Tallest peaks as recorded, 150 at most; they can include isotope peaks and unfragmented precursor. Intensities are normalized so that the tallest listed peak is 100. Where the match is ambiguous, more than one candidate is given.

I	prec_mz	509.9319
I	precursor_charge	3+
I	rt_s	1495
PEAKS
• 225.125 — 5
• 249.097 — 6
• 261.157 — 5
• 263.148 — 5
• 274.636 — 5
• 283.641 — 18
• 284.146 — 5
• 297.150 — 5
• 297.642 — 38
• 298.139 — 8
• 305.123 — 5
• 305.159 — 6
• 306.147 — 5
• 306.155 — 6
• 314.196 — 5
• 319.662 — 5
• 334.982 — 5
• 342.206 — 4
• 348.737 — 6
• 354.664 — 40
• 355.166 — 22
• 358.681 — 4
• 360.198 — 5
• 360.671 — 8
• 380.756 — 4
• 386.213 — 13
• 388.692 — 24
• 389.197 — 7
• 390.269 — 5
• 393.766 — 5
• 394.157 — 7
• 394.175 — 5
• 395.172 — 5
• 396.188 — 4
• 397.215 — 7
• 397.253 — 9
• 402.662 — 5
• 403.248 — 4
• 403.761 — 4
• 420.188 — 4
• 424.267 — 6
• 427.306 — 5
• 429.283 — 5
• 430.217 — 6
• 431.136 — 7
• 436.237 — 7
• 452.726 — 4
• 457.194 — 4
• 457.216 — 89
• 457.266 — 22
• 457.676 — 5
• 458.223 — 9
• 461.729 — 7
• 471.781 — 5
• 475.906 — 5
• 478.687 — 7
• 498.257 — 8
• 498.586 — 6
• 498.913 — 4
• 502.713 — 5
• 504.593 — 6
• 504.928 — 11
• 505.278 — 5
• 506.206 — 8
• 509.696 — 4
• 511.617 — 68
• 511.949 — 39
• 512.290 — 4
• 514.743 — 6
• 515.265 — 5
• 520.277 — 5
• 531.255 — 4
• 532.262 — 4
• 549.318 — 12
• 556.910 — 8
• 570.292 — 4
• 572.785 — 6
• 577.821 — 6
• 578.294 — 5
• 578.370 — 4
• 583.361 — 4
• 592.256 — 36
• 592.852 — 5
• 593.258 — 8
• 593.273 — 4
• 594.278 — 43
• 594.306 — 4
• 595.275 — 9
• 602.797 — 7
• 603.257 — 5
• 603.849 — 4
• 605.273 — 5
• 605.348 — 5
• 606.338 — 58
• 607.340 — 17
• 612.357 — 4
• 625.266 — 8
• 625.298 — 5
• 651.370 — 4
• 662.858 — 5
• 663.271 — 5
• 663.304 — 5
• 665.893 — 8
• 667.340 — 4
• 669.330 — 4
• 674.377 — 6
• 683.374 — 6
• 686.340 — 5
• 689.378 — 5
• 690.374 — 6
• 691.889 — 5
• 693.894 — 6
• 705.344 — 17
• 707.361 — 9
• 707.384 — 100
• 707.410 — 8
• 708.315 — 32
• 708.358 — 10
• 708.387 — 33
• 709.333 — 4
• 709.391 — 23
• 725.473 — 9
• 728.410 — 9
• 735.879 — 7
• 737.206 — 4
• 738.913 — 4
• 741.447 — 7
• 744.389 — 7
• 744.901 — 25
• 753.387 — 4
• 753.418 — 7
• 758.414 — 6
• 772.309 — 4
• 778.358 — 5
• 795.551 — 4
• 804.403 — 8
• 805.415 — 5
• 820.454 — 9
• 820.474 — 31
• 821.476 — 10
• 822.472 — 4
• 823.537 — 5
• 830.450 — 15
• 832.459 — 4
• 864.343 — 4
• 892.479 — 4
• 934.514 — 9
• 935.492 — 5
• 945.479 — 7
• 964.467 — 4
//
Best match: RANDHNITGINFR (99%)
Modifications: none; Calculated mass: 1526.7702 Da; Error: +2.4 ppm; Explained intensity: 36%; Cleavages seen: 8 of 12; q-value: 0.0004; Precursor neutral mass: 1526.774 Da; Order not shown by the fragments: A2-D4, N11-R13
Interpreted peaks: 297.642 b5++, 305.159 y2-NH3, 314.196 a3, 354.664 b6++, 355.166 b6++ isotope, 436.237 y3, 452.726 b8-H2O++, 457.216 b4, 458.223 b4 isotope, 461.729 b8++, 549.318 y4, 594.278 b5, 606.338 y5, 607.340 y5 isotope, 686.340 y12++, 689.378 y6-H2O, 707.384 y6, 708.315 b6, 820.474 y7, 821.476 y7 isotope, 822.472 y7 2nd isotope, 934.514 y8

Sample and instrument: Taxonomy: Adineta vaga. Sample conditions: material: whole animal soluble protein extract. The sample was digested using trypsin. Instrument for these spectra: timsTOF Pro.